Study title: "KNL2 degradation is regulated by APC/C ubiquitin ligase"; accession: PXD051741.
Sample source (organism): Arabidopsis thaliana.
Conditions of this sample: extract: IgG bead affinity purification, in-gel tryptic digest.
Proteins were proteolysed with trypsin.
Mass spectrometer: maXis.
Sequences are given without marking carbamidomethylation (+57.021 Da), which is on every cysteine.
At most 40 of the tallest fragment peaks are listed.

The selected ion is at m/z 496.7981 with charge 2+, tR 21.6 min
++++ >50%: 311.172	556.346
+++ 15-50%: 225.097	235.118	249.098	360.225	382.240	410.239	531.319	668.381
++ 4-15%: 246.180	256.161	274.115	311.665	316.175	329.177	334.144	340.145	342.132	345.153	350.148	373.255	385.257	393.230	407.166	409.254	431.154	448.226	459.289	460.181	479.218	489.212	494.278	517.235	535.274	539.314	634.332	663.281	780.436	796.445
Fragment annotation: 246.18 y2 | 311.17 int(PVN) | 360.23 y3 | 410.24 int(PVNV) | 459.29 y4 | 539.31 y5-NH3 | 556.35 y5 | 780.44 y7
Interpretation: LVSHPVNVK (secure)
Cleavages seen: 5 of 8
Observed mass: 991.582 Da
Peptide ends: one end was not made by the enzyme